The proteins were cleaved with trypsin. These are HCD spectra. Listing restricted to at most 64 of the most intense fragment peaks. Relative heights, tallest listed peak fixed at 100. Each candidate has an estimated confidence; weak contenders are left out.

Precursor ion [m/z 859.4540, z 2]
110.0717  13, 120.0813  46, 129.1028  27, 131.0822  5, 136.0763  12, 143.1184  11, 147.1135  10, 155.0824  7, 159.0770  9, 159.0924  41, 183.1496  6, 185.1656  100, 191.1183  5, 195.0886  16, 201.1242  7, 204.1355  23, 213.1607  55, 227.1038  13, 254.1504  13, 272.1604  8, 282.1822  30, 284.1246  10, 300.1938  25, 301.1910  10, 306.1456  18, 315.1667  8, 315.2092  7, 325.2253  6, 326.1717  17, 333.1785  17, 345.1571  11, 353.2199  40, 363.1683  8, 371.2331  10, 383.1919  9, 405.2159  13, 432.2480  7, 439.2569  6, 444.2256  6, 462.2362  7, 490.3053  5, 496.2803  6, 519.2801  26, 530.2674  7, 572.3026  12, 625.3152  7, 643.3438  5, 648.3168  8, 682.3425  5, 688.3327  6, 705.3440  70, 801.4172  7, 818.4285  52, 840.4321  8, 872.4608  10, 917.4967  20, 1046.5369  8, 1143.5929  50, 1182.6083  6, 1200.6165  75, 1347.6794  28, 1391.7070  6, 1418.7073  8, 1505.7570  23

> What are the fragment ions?
120.0813 imm. F, 129.1028 y1-H2O, 131.0822 SA-CO internal, 147.1135 y1, 155.0824 GP internal, 159.0770 SA internal, 185.1656 a2, 201.1242 IS internal, 204.1355 y2, 213.1607 b2, 227.1038 PE internal, 254.1504 ISA-H2O internal, 272.1604 ISA internal, 282.1822 b3-H2O, 284.1246 GPE internal, 300.1938 b3, 306.1456 SAF internal, 315.1667 y3-H2O, 326.1717 PEV internal, 333.1785 y3, 353.2199 b4-H2O, 363.1683 SAFG internal, 371.2331 b4, 383.1919 GPEV internal, 432.2480 y4, 439.2569 PEVI internal, 496.2803 PEVIG internal, 519.2801 y5, 572.3026 y11++, 648.3168 y6, 705.3440 y7, 801.4172 b8, 818.4285 y8, 917.4967 y9, 1046.5369 y10, 1143.5929 y11, 1182.6083 y12-H2O, 1200.6165 y12, 1347.6794 y13, 1505.7570 y15

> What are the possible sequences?
VISAFGPEVIGESVEGK
Probability correct: 99%

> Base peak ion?
m/z 185.1656: a2, the first 2 residues (VI), charge 1+, minus CO.

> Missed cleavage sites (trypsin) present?
Zero missed sites.

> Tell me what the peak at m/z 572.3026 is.
The signal at m/z 572.3026 corresponds to y11++, namely the last 11 residues (PEVIGESVEGK), charge 2+.